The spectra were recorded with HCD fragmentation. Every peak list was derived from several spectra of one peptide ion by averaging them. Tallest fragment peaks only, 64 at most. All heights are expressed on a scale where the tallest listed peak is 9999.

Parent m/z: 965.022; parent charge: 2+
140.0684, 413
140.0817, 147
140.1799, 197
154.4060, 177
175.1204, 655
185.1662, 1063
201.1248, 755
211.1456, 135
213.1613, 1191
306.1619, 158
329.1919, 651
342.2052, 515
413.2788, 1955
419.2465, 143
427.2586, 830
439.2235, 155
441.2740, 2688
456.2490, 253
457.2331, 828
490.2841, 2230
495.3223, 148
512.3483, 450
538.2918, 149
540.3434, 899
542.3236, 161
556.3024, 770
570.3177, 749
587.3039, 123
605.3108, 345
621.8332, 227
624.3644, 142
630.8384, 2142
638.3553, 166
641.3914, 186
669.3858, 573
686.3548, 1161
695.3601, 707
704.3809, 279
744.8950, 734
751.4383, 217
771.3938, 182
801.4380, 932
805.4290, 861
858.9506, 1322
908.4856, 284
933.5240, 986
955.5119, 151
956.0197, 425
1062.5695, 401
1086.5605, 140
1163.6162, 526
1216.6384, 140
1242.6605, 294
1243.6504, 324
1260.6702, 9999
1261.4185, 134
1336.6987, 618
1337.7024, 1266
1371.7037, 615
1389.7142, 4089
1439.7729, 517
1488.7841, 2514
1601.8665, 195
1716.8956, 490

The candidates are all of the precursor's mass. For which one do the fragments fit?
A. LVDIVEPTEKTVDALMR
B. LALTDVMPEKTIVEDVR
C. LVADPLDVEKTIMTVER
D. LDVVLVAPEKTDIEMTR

LVDIVEPTEKTVDALMR, listed as A. Looking at matched b and y ions, we get 26 for A, 2 for B, 5 for C and 8 for D.

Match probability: 0.99
Fragment ions: 175.1204: y1; 306.1619: y2; 419.2465: y3; 490.2841: y4; 605.3108: y5; 704.3809: y6; 805.4290: y7; 933.5240: y8; 1062.5695: y9; 1163.6162: y10; 1260.6702: y11; 630.8384: y11 2+; 1389.7142: y12; 695.3601: y12 2+; 1488.7841: y13; 744.8950: y13 2+; 1601.8665: y14; 801.4380: y14 2+; 1716.8956: y15; 858.9506: y15 2+; 908.4856: y16 2+; 213.1613: b2; 441.2740: b4; 540.3434: b5; 669.3858: b6; 1439.7729: b13; 587.3039: y5-H2O; 1242.6605: y11-H2O; 1243.6504: y11-NH3; 621.8332: y11-H2O 2+; 1371.7037: y12-H2O; 185.1662: a2; 413.2788: a4; 512.3483: a5; 641.3914: a6; 956.0197: precursor-H2O 2+; 201.1248: internal TV; 342.2052: internal IVE; 427.2586: internal VDIV; 456.2490: internal PTEK; 457.2331: internal DIVE